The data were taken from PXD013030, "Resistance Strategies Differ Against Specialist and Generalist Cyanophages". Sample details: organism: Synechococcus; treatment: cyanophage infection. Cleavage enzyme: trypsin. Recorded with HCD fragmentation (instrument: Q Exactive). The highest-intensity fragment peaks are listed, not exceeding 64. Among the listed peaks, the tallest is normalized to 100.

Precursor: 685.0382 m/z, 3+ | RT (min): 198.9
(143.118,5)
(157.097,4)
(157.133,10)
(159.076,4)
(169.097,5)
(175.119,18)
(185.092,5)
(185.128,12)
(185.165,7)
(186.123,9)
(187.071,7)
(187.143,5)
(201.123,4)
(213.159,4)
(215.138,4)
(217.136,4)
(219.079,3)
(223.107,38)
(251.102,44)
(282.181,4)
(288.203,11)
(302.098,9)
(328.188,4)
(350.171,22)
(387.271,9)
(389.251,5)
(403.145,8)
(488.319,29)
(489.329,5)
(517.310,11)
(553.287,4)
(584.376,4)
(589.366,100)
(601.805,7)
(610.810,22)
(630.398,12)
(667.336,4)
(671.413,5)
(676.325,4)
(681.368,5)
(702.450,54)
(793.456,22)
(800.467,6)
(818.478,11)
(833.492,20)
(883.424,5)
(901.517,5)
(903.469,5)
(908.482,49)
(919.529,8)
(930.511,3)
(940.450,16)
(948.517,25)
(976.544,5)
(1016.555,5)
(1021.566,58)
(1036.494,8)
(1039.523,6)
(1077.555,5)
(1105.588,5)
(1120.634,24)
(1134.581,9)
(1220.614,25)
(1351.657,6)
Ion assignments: 175.119 -> y1 +R | 288.203 -> y2 +L | 387.271 -> y3 +V | 488.319 -> y4 +T | 589.366 -> y5 +T | 702.450 -> y6 +L | 833.492 -> y7 +M | 948.517 -> y8 +D | 1077.555 -> y9 +E | 1134.581 -> y10 +G | 185.128 -> b2 +LA | 584.376 -> b5 +LK(+57.02)T | 671.413 -> b6 +S | 818.478 -> b7 +F | 919.529 -> b8 +T | 976.544 -> b9 +G | 1105.588 -> b10 +E | 1220.614 -> b11 +D | 610.810 -> b11++ | 1351.657 -> b12 +M | 676.325 -> b12++ | 930.511 -> y8-H2O | 800.467 -> b7-H2O | 901.517 -> b8-H2O | 601.805 -> b11-H2O++ | 157.133 -> a2 | 159.076 -> internal-TG | 185.165 -> internal-VL-CO | 187.071 -> internal-GE | 187.143 -> internal-LT-CO | 201.123 -> internal-TV | 213.159 -> internal-VL | 215.138 -> internal-LT | 302.098 -> internal-GED | 403.145 -> internal-TGED
Sequence: LALK(+57.02)TSFTGEDMLTTVLR
Confidence: 70%
Alternatives: anything else, probability 30%